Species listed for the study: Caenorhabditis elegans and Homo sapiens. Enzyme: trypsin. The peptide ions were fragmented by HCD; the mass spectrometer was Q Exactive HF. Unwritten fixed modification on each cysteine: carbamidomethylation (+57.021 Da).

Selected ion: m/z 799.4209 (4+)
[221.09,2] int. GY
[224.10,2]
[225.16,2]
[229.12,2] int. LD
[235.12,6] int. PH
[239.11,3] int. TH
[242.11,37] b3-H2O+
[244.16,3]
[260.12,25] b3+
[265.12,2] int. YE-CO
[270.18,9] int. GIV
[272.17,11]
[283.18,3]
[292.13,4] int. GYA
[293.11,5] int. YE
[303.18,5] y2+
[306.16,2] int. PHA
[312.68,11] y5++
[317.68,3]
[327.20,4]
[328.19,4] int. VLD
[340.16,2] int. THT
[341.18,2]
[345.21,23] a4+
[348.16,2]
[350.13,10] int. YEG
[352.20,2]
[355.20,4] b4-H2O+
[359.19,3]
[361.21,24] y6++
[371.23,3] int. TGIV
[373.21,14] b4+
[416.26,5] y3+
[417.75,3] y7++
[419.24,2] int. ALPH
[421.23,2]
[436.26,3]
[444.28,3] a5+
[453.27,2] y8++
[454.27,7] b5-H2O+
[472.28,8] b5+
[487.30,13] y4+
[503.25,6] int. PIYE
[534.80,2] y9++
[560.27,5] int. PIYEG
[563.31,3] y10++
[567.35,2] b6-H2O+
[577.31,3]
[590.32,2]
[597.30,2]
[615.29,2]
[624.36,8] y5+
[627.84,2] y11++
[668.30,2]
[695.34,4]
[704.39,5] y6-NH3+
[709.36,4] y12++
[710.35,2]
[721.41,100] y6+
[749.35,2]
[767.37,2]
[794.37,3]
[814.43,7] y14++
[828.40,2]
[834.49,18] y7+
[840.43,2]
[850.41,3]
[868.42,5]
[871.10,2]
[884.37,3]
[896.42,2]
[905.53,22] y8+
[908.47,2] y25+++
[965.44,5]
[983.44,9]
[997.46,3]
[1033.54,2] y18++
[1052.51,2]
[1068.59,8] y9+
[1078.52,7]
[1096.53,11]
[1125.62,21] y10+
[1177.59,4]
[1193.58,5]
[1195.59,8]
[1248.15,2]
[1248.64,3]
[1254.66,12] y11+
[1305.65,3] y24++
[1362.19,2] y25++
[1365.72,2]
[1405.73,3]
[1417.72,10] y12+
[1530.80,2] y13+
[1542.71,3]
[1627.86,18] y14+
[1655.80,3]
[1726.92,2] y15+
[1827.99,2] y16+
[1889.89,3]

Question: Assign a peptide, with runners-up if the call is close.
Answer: TTGIVLDTGDGVTHTVPIYEGYALPHAIQR
Probability correct: 99%
Other contenders: none

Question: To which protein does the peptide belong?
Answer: Actin (act-5, O45815, Caenorhabditis elegans), residues 148 to 177.